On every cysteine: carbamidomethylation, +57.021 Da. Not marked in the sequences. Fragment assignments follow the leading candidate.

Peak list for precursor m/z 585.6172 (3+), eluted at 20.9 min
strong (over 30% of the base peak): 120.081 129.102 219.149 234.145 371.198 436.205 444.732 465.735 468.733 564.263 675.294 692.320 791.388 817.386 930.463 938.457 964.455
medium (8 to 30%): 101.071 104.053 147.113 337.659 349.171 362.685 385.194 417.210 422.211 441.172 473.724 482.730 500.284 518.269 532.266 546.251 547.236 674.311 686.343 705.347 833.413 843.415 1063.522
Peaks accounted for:
147.113  y1
234.145  y2
349.171  y3
436.205  y4
564.263  y5
692.320  y6
791.388  y7
938.457  y8
129.102  b2^2
500.284  b4
686.343  b6
817.386  b7
964.455  b8
482.730  b8^2
1063.522  b9
532.266  b9^2
546.251  y5-H2O
547.236  y5-NH3
674.311  y6-H2O
675.294  y6-NH3
337.659  y6-H2O^2
473.724  b8-H2O^2
101.071  imm(Q)
104.053  imm(M)
120.081  imm(F)
Candidate: KKQDEGMFVQQSDSK 0.99
Modified residues: none
Formula: C73H119N21O27S
Monoisotopic mass: 1753.8305 Da
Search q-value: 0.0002
Order taken from the database: Q3-D4, E5-G6

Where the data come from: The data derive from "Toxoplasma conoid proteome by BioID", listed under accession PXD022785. The sample was obtained from Toxoplasma gondii RH. Experimental condition: strain: RH Δku80 TATi; material: tachyzoites; treatment: biotin; dose: 150 µM; time: 24 h; medium: ED1 medium in human foreskin fibroblasts; extract: streptavidin pulldown. Proteolytic enzyme: trypsin. Note that the instrument was Q Exactive.